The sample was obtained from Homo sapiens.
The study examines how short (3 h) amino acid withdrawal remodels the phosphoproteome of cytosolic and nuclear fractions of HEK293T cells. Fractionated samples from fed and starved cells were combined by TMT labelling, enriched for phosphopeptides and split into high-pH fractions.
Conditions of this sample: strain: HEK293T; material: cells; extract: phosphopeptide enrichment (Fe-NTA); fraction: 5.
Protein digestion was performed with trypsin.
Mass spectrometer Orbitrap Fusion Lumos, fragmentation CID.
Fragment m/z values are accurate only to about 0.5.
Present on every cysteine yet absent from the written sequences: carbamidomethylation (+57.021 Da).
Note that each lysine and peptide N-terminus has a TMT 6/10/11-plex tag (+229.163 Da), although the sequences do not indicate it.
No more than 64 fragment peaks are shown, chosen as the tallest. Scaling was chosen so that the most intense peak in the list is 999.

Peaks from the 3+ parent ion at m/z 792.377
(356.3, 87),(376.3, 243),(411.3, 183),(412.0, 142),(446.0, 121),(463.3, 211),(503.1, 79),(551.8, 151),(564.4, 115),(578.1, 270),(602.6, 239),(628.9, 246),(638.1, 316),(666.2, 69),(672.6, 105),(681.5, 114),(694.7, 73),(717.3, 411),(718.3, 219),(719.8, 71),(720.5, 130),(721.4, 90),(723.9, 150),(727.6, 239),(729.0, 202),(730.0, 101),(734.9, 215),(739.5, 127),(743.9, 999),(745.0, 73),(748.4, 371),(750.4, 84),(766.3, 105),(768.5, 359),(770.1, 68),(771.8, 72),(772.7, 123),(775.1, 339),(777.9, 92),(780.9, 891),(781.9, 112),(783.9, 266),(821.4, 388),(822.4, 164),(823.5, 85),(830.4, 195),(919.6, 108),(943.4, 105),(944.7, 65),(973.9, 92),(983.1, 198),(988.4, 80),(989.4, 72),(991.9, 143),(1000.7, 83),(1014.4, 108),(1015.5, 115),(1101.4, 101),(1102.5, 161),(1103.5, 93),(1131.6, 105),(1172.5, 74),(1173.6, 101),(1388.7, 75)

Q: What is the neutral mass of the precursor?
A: The expression (m/z − 1.00728) × 3 evaluates to 2374.109 Da.

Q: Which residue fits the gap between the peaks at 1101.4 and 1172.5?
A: They sit 71.1 apart, and that matches alanine (A) (residue mass 71.0).

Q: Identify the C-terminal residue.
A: The residue is lysine (K).

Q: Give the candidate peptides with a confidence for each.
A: TSPTTPEASATNS(ph)PCTSK
Match confidence: 98%

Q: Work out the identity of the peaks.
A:
* 376.3 = y_1
* 463.3 = y_2
* 564.4 = y_3
* 821.4 = y_5
* 411.3 = y_5^2
* 988.4 = y_6
* 1102.5 = y_7
* 638.1 = y_9^2
* 681.5 = y_10^2
* 943.4 = b_7
* 1101.4 = b_9
* 1172.5 = b_10
* 694.7 = b_12^2
* 1000.7 = b_17^2
* 503.1 = y_7-H3PO4^2
* 780.9 = y_13-H3PO4^2
* 729.0 = b_13-H3PO4^2
* 551.8 = b_9^2 or y_7^2
* 822.4 = y_5+i
* 1103.5 = y_7+i

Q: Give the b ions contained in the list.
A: b7, b9, b10, b12 and b17.

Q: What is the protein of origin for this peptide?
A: Chromodomain-helicase-DNA-binding protein 3 (CHD3, Q12873), residues 1537 to 1554.

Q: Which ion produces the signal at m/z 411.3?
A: m/z: 411.3 | Ion: y_5^2 | Description: the last 5 residues (PCTSK), charge 2+

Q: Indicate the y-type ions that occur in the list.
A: y1, y2, y3, y5, y6, y7, y9 and y10.